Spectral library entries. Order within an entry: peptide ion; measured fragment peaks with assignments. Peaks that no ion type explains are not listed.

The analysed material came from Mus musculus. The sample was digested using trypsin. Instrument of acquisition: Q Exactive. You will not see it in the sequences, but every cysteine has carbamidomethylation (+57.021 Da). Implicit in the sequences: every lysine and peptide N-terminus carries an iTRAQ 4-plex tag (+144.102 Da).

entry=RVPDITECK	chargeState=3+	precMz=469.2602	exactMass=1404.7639
133.04; 2 (C(cam) immonium),
145.11; 8 (cleaved tag),
213.09; 3 (int(PD)),
249.17; 5 (b3²⁺),
291.21; 28 (y1),
306.68; 100 (b4²⁺),
363.23; 3 (b5²⁺),
383.25; 7 (b2-NH3),
404.74; 6 (b6-H2O²⁺),
434.22; 3 (y2-NH3),
451.25; 29 (y2),
562.28; 11 (y3-H2O),
580.29; 11 (y3),
595.33; 7 (b4-NH3),
612.36; 28 (b4),
681.34; 11 (y4),
725.44; 4 (b5),
808.48; 3 (b6-H2O)
//
Certainty: near certain, 99%

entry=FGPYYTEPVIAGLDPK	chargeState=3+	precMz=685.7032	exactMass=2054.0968
102.06; 3 (E immonium),
120.08; 4 (F immonium),
136.08; 8 (Y immonium),
145.11; 9 (cleaved tag),
169.13; 11 (int(PV-CO)),
197.13; 10 (int(PV)),
291.21; 22 (y1),
310.21; 3 (int(PVI)),
388.27; 100 (y2),
581.32; 6 (a4),
609.32; 16 (b4),
633.36; 4 (y11-H2O²⁺),
673.40; 5 (y5),
744.38; 6 (a5),
744.44; 3 (y6),
772.38; 11 (b5),
855.42; 11 (b6-H2O),
873.43; 4 (b6),
984.46; 4 (b7-H2O),
1002.47; 22 (b7),
1099.52; 3 (b8),
1198.59; 6 (b9)
//
Certainty: near certain, 99%

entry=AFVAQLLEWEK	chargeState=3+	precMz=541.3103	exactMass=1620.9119
101.07; 8 (Q immonium),
102.06; 4 (E immonium),
120.08; 13 (F immonium),
145.11; 6 (cleaved tag),
159.09; 24 (W immonium),
199.18; 6 (int(LL-CO)),
200.10; 4 (int(AQ)),
215.14; 5 (int(LE-CO)),
216.15; 7 (b1),
227.18; 4 (int(LL)),
243.13; 6 (int(LE)),
291.21; 59 (y1),
295.16; 7 (y3-NH3²⁺),
363.21; 20 (b2),
402.25; 21 (y2-H2O),
420.26; 39 (y2),
434.29; 12 (a3),
462.28; 53 (b3),
533.32; 59 (b4),
606.34; 48 (y3),
633.38; 10 (a5),
661.38; 100 (b5),
717.37; 21 (y4-H2O),
735.38; 35 (y4),
746.47; 4 (a6),
774.46; 30 (b6),
848.46; 13 (y5)
//
Certainty: near certain, 99%

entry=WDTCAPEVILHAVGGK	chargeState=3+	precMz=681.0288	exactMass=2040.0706
110.07; 100 (H immonium),
145.11; 63 (cleaved tag),
159.09; 66 (W immonium),
209.10; 22 (int(HA)),
227.10; 31 (int(PE)),
291.21; 54 (y1),
326.17; 16 (int(PEV)),
348.24; 21 (y2),
356.72; 16 (y6²⁺),
405.26; 82 (y3),
504.33; 80 (y4),
575.36; 84 (y5),
707.29; 29 (b4),
712.42; 45 (y6),
778.33; 76 (b5),
825.51; 14 (y7),
1004.42; 53 (b7),
1103.49; 30 (b8)
//
Certainty: near certain, 99%